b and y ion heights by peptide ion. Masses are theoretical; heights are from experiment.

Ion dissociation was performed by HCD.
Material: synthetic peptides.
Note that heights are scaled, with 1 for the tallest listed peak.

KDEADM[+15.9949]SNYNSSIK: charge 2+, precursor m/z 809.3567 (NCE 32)
(147.113 1.00) (y1+);(244.129 0.60) (b2+);
(260.197 0.53) (y2+);(347.229 0.47) (y3+);
(373.172 0.27) (b3+);(434.261 0.53) (y4+);
(444.209 0.33) (b4+);(535.708 0.13) (b9++);
(548.304 0.47) (y5+);(559.236 0.80) (b5+);
(592.730 0.13) (b10++);(636.246 0.20) (b11++);
(706.271 0.13) (b6+);(711.367 0.33) (y6+);
(793.303 0.13) (b7+);(825.410 0.33) (y7+);
(907.346 0.27) (b8+);(912.442 0.73) (y8+);
(1059.478 0.53) (y9+);(1070.410 0.33) (b9+);
(1174.505 0.47) (y10+);(1184.452 0.20) (b10+);
(1245.542 0.40) (y11+);(1358.516 0.20) (b12+);
(1374.584 0.20) (y12+);(1471.601 0.13) (b13+);
(1489.611 0.47) (y13+)

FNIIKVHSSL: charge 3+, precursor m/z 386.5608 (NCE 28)
(110.071 0.17) (H immonium);(132.102 0.67) (y1+);
(219.134 0.31) (y2+);(262.119 1.00) (b2+);
(306.166 0.09) (y3+);(335.698 0.13) (y6++);
(375.203 0.22) (b3+);(392.240 0.32) (y7++);
(426.758 0.11) (b7++);(443.225 0.36) (y4+);
(448.782 0.31) (y8++);(470.274 0.05) (b8++);
(488.287 0.14) (b4+);(505.803 0.44) (y9++);
(513.790 0.05) (b9++);(542.293 0.32) (y5+);
(670.388 0.91) (y6+);(715.450 0.03) (b6+);
(783.472 0.89) (y7+);(896.556 0.03) (y8+)

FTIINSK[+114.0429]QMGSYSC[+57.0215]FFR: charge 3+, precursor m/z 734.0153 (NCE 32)
(175.119 0.13) (y1+);(249.123 0.45) (b2+);
(322.187 0.08) (y2+);(362.207 0.09) (b3+);
(469.256 0.11) (y3+);(475.292 0.02) (b4+);
(629.286 0.16) (y4+);(716.318 0.48) (y5+);
(762.840 0.08) (y11++);(806.356 0.11) (y12++);
(863.377 0.13) (y13++);(879.382 0.31) (y6+);
(919.919 0.11) (y14++);(966.414 0.32) (y7+);
(976.461 0.29) (y15++);(1023.435 1.00) (y8+);
(1154.476 0.62) (y9+);(1282.534 0.42) (y10+);
(1524.672 0.04) (y11+);(1611.704 0.03) (y12+);
(1725.747 0.02) (y13+)

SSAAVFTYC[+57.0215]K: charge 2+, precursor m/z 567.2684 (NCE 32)
(147.113 0.09) (y1+);(175.071 0.29) (b2+);
(246.108 0.67) (b3+);(307.143 0.73) (y2+);
(317.146 0.59) (b4+);(359.665 0.02) (y5++);
(409.199 0.01) (y6++);(416.214 0.08) (b5+);
(470.207 0.44) (y3+);(571.254 0.48) (y4+);
(718.323 1.00) (y5+);(817.391 0.50) (y6+);
(888.428 0.36) (y7+);(959.466 0.23) (y8+);
(1046.498 0.02) (y9+)

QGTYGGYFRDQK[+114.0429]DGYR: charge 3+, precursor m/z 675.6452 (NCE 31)
(175.119 0.04) (y1+);(186.087 0.04) (b2+);
(287.135 0.03) (b3+);(395.204 0.16) (y3+);
(510.231 0.03) (y4+);(564.241 0.01) (b6+);
(576.281 0.03) (y8++);(649.815 0.11) (y9++);
(731.347 0.10) (y10++);(752.369 0.02) (y5+);
(759.858 0.32) (y11++);(788.369 1.00) (y12++);
(869.900 0.30) (y13++);(880.427 0.04) (y6+);
(920.424 0.19) (y14++);(948.935 0.15) (y15++);
(995.454 0.02) (y7+)

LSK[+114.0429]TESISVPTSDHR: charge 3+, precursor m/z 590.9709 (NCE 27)
(175.119 0.02) (y1+);(201.123 0.02) (b2+);
(312.178 0.18) (y2+);(356.672 0.51) (y6++);
(406.206 0.03) (y7++);(437.237 0.01) (b7++);
(443.261 0.02) (b3+);(480.753 0.04) (b8++);
(514.237 0.05) (y4+);(530.288 0.02) (b9++);
(544.309 0.01) (b4+);(615.284 0.09) (y5+);
(664.826 0.01) (y12++);(673.352 0.03) (b5+);
(712.337 1.00) (y6+);(760.384 0.08) (b6+);
(785.895 0.02) (y13++);(811.406 0.05) (y7+);
(829.411 0.06) (y14++);(873.468 0.04) (b7+);
(898.438 0.08) (y8+);(960.500 0.12) (b8+);
(1059.568 0.04) (b9+)